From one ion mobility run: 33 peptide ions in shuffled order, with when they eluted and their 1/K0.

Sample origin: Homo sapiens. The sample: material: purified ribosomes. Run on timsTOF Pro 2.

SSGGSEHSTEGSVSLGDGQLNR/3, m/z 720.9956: 33.3 min, 1/K0 0.988
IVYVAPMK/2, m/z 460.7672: 48.7 min, 1/K0 0.803
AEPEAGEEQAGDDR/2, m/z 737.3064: 13.4 min, 1/K0 0.952
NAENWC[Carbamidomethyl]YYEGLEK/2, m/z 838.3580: 62.3 min, 1/K0 1.051
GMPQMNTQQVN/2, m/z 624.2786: 42.3 min, 1/K0 0.900
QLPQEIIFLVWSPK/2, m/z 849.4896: 105.1 min, 1/K0 1.111
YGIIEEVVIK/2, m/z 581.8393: 77.6 min, 1/K0 0.891
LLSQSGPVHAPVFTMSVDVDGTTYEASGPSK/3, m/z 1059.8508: 85.6 min, 1/K0 1.084
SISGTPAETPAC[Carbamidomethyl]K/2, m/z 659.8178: 24.6 min, 1/K0 0.911
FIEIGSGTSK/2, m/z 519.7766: 42.9 min, 1/K0 0.829
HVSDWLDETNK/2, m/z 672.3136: 41.1 min, 1/K0 0.947
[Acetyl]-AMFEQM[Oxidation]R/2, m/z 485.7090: 55.6 min, 1/K0 0.802
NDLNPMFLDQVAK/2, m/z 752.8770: 81.7 min, 1/K0 1.021
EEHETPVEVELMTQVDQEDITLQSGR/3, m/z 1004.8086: 89.1 min, 1/K0 1.031
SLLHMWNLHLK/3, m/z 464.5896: 71.2 min, 1/K0 0.755
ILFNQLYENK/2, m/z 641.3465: 69.3 min, 1/K0 0.948
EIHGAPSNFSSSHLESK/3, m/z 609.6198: 30.2 min, 1/K0 0.901
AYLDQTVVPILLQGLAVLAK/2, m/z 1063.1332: 106.3 min, 1/K0 1.235
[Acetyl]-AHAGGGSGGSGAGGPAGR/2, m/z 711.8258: 10.5 min, 1/K0 0.931
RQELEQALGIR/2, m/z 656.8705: 47.6 min, 1/K0 0.967
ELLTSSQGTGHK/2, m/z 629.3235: 15.8 min, 1/K0 0.944
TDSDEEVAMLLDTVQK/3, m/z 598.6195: 93.0 min, 1/K0 0.883
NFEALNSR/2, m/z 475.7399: 30.8 min, 1/K0 0.805
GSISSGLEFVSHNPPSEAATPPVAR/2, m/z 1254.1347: 69.7 min, 1/K0 1.358
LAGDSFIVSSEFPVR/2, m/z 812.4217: 87.4 min, 1/K0 1.038
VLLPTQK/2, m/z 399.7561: 35.9 min, 1/K0 0.743
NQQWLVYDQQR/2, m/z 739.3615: 55.9 min, 1/K0 0.998
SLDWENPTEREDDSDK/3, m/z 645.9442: 44.5 min, 1/K0 0.832
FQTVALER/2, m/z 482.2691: 44.4 min, 1/K0 0.819
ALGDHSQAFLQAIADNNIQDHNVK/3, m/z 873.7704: 72.2 min, 1/K0 1.069
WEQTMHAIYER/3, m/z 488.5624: 43.6 min, 1/K0 0.819
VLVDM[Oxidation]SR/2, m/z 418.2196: 20.3 min, 1/K0 0.776
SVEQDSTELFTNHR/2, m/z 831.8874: 44.8 min, 1/K0 1.057